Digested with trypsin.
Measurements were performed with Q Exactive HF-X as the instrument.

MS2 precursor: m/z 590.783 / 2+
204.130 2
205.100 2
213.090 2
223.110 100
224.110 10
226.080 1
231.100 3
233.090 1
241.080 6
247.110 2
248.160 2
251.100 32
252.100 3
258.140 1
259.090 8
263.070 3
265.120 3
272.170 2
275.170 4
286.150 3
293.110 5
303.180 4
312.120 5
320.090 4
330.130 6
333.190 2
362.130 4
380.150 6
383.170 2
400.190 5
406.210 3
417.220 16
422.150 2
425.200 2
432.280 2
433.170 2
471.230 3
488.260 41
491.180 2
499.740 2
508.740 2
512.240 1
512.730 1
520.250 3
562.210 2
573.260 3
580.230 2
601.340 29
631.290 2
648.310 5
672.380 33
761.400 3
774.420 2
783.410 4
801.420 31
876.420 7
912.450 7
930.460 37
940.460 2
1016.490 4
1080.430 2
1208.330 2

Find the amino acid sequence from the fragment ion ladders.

Precursor m/z = 590.783, charge = 2+, neutral mass = 1179.551 Da.

Start at 19.018 (water plus a proton) and follow the y series from the C-terminus:
y2 303.180: +284.162 = a mass that would fit Q + R
y3 417.220: +114.040 = N
y4 488.260: +71.040 = A
y5 601.340: +113.080 = L/I
y6 672.380: +71.040 = A
y7 801.420: +129.040 = E
y8 930.460: +129.040 = E
From the last y ion to the whole peptide (MH+): 250.10 = a mass that would fit S + Y

Reading the b ions from the N-terminus, with a proton (1.007) as the start:
b2 251.100: +250.093 = a mass that would fit C + F, or S + Y
b3 380.150: +129.050 = E
b5 580.230: +200.080 = a mass that would fit A + E, or C + P

Together the steps give <250.093>EEALAN<284.162>, with each open stretch written as its mass. L = Leu or Ile.

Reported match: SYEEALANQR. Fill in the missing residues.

- SY: calculated 250.095, observed 250.093
- QR: calculated 284.160, observed 284.162
The whole peptide comes to 1179.552 Da, against 1179.551 measured.

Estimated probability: 99%
Peak labels:
a2+	223.110
y4+	488.260
y8+	930.460
y6+	672.380
b2+	251.100
y7+	801.420
y5+	601.340
y3+	417.220
y8-H2O+	912.450
int EEA	330.130
b3+	380.150
int EEA-H2O	312.120
y3-NH3+	400.190
y7-H2O+	783.410
b3-H2O+	362.130
y2+	303.180
y4-NH3+	471.230
y2-NH3+	286.150
b5+	580.230
b5-H2O+	562.210
b4-H2O+	491.180
b2-H2O+	233.090